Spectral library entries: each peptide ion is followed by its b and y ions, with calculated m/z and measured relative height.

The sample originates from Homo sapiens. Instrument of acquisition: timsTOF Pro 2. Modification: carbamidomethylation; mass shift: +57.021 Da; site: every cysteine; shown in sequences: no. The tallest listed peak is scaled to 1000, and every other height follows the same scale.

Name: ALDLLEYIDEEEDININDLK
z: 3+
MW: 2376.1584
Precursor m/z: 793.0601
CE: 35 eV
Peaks
(1559.744, 62) [y13]
(1446.659, 452) [y12]
(1202.590, 267) [y10]
(1175.583, 370) [b10]
(1097.026, 534) [y18^2+]
(1073.547, 274) [y9]
(1039.512, 452) [y17^2+]
(982.970, 712) [y16^2+]
(944.505, 822) [y8]
(931.513, 384) [b8]
(829.478, 719) [y7]
(818.429, 726) [b7]
(780.375, 842) [y13^2+]
(716.394, 760) [y6]
(655.366, 726) [b6]
(602.351, 411) [y5]
(526.324, 1000) [b5]
(489.267, 459) [y4]
(472.756, 993) [y8^2+]
(413.239, 692) [b4]
(300.155, 760) [b3]

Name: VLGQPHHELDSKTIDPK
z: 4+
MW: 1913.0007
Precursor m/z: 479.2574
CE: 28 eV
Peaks
(1282.664, 255) [y11]
(1145.605, 281) [y10]
(1016.562, 224) [y9]
(903.478, 454) [y8]
(851.431, 587) [y15^2+]
(788.451, 306) [y7]
(778.415, 199) [b14^2+]
(769.410, 490) [b7]
(758.891, 367) [y13^2+]
(710.365, 521) [y12^2+]
(701.419, 316) [y6]
(641.836, 311) [y11^2+]
(632.352, 663) [b6]
(607.302, 612) [b11^2+]
(573.324, 418) [y5]
(573.306, 428) [y10^2+]
(506.272, 1000) [b9^2+]
(449.730, 541) [b8^2+]
(385.209, 832) [b7^2+]
(270.181, 367) [b3]
(244.166, 745) [y2]

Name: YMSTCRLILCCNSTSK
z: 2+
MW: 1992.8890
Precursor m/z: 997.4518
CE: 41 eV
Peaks
(1458.636, 88) [b11]
(1298.605, 1000) [b10]
(1138.575, 98) [b9]
(1025.491, 863) [b8]
(696.298, 980) [y6]
(422.225, 726) [y4]

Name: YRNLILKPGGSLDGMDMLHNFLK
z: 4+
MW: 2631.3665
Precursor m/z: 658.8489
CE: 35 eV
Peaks
(1484.822, 154) [b14]
(1205.581, 451) [y10]
(1148.559, 118) [y9]
(1112.657, 467) [b10]
(1017.519, 108) [y8]
(988.011, 215) [b18^2+]
(930.461, 226) [y17^2+]
(902.492, 559) [y7]
(901.562, 456) [b7]
(866.413, 580) [y16^2+]
(865.948, 636) [b16^2+]
(817.887, 564) [y15^2+]
(808.435, 600) [b15^2+]
(773.467, 697) [b6]
(771.451, 302) [y6]
(742.915, 415) [b14^2+]
(660.383, 128) [b5]
(658.367, 569) [y5]
(656.890, 497) [b12^2+]
(603.294, 539) [y10^2+]
(547.299, 400) [b4]
(521.308, 651) [y4]
(509.263, 636) [y8^2+]
(499.811, 292) [b8^2+]
(451.749, 1000) [y7^2+]
(434.215, 497) [b3]
(407.265, 518) [y3]
(386.229, 580) [y6^2+]
(329.687, 379) [y5^2+]